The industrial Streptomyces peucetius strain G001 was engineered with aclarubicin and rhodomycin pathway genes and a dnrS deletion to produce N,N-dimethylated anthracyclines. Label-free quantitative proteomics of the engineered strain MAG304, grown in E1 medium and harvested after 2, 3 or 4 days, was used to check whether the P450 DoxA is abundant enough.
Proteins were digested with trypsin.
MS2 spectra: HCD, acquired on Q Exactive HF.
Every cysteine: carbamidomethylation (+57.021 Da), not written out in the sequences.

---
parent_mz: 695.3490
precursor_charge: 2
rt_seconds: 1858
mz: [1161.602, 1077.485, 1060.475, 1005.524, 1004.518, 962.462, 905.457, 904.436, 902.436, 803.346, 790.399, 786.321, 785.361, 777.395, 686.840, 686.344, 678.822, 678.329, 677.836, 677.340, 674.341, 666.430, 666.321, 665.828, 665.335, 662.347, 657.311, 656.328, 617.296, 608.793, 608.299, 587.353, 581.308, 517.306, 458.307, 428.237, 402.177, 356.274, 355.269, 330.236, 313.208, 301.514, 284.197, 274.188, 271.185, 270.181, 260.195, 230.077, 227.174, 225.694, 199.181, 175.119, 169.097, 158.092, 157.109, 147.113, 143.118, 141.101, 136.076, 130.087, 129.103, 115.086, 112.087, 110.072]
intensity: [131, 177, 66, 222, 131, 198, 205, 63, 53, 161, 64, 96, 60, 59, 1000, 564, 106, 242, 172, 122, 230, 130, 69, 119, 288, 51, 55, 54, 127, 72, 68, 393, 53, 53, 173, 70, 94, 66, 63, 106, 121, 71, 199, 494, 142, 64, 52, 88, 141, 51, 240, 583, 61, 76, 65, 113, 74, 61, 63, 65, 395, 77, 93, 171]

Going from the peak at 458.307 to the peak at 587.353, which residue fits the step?
The two peaks differ by 129.046; this matches glutamate (E), residue mass 129.043.

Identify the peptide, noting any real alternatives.
1. RRDEMDELGIR: 0.99

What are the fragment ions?
y1 at 175.119, y4 at 458.307, y5 at 587.353, y8 at 962.462, y9 at 1077.485, y10^2 at 617.296, b2 at 313.208, b3 at 428.237, b6 at 803.346, b6^2 at 402.177, b10^2 at 608.299, y1-H2O at 157.109, y1-NH3 at 158.092, y9-NH3 at 1060.475, y10-NH3^2 at 608.793, b6-NH3 at 786.321, precursor-H2O^2 at 686.344, precursor-NH3^2 at 686.840, internal LGI at 284.197, imm(R-NH3) at 112.087